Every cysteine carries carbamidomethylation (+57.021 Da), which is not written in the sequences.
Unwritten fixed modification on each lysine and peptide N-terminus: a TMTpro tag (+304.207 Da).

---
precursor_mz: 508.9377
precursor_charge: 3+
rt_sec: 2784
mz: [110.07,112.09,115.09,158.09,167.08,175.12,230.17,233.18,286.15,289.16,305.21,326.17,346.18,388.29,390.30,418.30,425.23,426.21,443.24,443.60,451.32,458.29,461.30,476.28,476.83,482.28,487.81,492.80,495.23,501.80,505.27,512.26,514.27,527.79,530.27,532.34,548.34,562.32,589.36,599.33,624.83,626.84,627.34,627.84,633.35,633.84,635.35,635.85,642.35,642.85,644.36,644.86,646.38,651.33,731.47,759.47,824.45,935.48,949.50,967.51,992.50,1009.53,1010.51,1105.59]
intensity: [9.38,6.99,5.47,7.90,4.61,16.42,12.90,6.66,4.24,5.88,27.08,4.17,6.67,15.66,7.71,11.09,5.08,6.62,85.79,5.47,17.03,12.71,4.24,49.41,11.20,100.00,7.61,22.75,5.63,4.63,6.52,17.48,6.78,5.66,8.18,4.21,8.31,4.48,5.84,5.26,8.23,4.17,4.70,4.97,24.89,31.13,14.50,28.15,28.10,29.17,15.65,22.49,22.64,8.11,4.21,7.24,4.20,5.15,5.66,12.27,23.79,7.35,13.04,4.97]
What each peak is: 175.12 [y1], 289.16 [y3], 346.18 [y4], 443.24 [y5], 418.30 [b1], 532.34 [b3], 589.36 [b4], 646.38 [b5], 759.47 [b6], 458.29 [b7 2+], 158.09 [y1-NH3], 426.21 [y5-NH3], 512.26 [y6-H3PO4], 1009.53 [y12-H3PO4], 505.27 [y12-H3PO4 2+], 492.80 [b8-H3PO4 2+], 390.30 [a1], 731.47 [a6], 476.28 [parent-H3PO4 3+], 112.09 [immonium R-NH3], 305.21 [whole tag]
Proposed sequence: LGGGGLRS[+79.9663]PGGGR
Confidence: 99%
Monoisotopic mass: 1523.7894 Da
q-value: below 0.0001
Organism: Homo sapiens
Precursor neutral mass: 1523.791 Da
Stretches of unproven order: none

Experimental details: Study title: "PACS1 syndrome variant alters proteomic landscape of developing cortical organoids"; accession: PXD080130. The sample material stems from Homo sapiens. Sample conditions: material: cortical organoids. Protein cleavage by trypsin. For these measurements the instrument was Orbitrap Fusion Lumos and fragmentation was done by HCD.